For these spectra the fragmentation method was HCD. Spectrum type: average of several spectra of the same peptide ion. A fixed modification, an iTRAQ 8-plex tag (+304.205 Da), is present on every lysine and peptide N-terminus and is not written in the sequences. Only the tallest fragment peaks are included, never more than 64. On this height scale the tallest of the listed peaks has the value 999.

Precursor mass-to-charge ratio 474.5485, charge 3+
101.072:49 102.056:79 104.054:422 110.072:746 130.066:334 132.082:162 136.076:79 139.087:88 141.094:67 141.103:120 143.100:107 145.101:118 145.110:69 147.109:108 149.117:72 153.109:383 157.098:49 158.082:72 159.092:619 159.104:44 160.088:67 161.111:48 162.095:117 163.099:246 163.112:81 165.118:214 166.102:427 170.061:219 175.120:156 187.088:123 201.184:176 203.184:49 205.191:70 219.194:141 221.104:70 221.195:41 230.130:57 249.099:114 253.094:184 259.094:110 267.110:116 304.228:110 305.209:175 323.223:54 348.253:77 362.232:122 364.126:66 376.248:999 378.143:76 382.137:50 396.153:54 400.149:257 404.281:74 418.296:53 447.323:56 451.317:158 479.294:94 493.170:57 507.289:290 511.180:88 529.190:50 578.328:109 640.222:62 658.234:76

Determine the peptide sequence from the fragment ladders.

Precursor neutral mass is 1420.624 Da (m/z 474.5485, charge state 3+).

Take water plus a proton (19.018) as the start and read the y series from the C-terminus:
y 400.149: +381.131 = a gap that this step does not resolve
y 529.190: +129.041 = E
y 658.234: +129.044 = E
Beyond the last y ion, up to the whole peptide (MH+): 763.40 = a gap that this step does not resolve

b fragments, read from the N-terminus, starting with one proton (1.007):
b1 376.248: +375.241 = A with the terminal +304.21
b2 507.289: +131.041 = M
b3 578.328: +71.039 = A

The complement of y 658.234 lies 186.08 from b 578.328: W

So far the sequence reads AMAWEE<381.131>, with masses in place of the unread parts.

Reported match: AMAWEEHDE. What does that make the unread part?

The gap of 381.131 is HDE, calculated 381.128.
The peptide's calculated mass is 1420.624 Da.

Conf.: 99%
Peak identities: 102.06 immonium E, 104.05 immonium M, 110.07 immonium H, 159.09 immonium W, 249.10 internal EH-H2O, 253.09 internal HD, 259.09 internal EE, 267.11 internal EH, 305.21 tag ion, 348.25 a1, 376.25 b1, 378.14 internal EEH-H2O, 382.14 y3-H2O, 396.15 internal EEH, 400.15 y3, 479.29 a2, 507.29 b2, 511.18 y4-H2O, 529.19 y4, 578.33 b3, 640.22 y5-H2O, 658.23 y5